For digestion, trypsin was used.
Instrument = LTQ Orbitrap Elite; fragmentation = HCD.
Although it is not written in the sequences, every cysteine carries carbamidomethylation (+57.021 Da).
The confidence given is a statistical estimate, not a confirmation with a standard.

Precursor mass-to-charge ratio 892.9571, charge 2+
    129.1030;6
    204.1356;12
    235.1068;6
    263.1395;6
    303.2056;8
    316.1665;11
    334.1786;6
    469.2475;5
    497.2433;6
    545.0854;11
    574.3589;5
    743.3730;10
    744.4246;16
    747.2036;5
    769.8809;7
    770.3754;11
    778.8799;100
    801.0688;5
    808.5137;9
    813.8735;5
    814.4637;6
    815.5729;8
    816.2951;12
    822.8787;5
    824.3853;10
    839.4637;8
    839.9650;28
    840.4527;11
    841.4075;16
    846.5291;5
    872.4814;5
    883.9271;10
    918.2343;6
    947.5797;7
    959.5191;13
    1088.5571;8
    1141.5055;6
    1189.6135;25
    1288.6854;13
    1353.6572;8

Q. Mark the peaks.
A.
  744.42 y7
  872.48 y8
  959.52 y9
  1088.56 y10
  1189.61 y11
  1288.69 y12
  235.11 b2
  334.18 b3
  497.24 b4
  129.10 y1-H2O
  316.17 b3-H2O
  469.25 a4

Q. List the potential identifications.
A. FSVYVTESQPDLSGKK
Est. probability: 0.99

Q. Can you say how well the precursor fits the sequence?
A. Calculated m/z 892.9569 implies an error of +0.2 ppm.